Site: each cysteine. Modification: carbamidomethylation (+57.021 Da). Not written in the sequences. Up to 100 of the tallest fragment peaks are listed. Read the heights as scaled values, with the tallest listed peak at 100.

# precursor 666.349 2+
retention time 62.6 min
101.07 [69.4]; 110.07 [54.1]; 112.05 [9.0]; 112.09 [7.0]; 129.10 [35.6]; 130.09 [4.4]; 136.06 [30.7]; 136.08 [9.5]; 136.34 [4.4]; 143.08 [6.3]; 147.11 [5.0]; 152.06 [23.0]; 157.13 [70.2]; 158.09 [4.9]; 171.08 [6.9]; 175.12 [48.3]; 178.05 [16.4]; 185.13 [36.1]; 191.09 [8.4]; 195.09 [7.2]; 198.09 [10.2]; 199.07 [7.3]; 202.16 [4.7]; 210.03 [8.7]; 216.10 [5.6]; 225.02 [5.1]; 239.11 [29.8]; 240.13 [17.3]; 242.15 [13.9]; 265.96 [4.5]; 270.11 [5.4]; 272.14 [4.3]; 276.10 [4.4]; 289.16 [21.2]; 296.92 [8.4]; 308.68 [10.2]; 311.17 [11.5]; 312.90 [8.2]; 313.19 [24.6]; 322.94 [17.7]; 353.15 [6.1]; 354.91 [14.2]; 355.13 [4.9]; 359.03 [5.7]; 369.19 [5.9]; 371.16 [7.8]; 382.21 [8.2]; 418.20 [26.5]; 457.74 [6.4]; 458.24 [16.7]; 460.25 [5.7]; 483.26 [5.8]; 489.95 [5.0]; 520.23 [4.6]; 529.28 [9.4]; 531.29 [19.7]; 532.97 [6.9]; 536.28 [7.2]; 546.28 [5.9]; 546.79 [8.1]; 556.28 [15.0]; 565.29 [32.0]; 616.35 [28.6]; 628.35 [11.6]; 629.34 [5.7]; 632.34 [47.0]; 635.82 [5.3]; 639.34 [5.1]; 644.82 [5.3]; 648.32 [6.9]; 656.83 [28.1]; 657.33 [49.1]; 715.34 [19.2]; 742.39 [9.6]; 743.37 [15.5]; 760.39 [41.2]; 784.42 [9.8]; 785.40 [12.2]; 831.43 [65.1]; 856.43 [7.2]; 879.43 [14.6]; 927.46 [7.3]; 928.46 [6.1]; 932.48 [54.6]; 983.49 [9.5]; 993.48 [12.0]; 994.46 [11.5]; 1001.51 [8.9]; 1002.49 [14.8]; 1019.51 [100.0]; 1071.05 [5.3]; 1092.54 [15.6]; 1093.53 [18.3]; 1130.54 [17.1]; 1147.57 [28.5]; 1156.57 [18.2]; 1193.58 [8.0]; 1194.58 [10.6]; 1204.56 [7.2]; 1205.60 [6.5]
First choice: ALQSTAQTLENR
ID confidence: 99%
Could also be: none in contention
Modified residues: none | Molecular formula: C54H94N18O21 | Backbone bonds with an ion: 10 of 11 | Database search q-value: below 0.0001
Peak annotations: 175.12 = y1, 289.16 = y2, 418.20 = y3, 531.29 = y4, 632.34 = y5, 760.39 = y6, 831.43 = y7, 932.48 = y8, 1019.51 = y9, 1147.57 = y10, 185.13 = b2, 313.19 = b3, 158.09 = y1-NH3, 742.39 = y6-H2O, 743.37 = y6-NH3, 457.74 = y8-H2O++, 1001.51 = y9-H2O, 1002.49 = y9-NH3, 1130.54 = y10-NH3, 565.29 = y10-H2O++, 382.21 = b4-H2O, 483.26 = b5-H2O, 157.13 = a2, 198.09 = internal-QS-H2O, 216.10 = internal-QS, 242.15 = internal-LQ, 101.07 = imm Q, 112.09 = imm R-NH3

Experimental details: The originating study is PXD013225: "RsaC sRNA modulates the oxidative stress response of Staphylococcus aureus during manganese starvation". Origin (species): Staphylococcus aureus. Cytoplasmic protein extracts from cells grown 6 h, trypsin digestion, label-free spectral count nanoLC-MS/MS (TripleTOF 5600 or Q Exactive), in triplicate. The sample: material: cytoplasmic proteins; method: label-free nanoLC-MS/MS. The sample was digested using trypsin.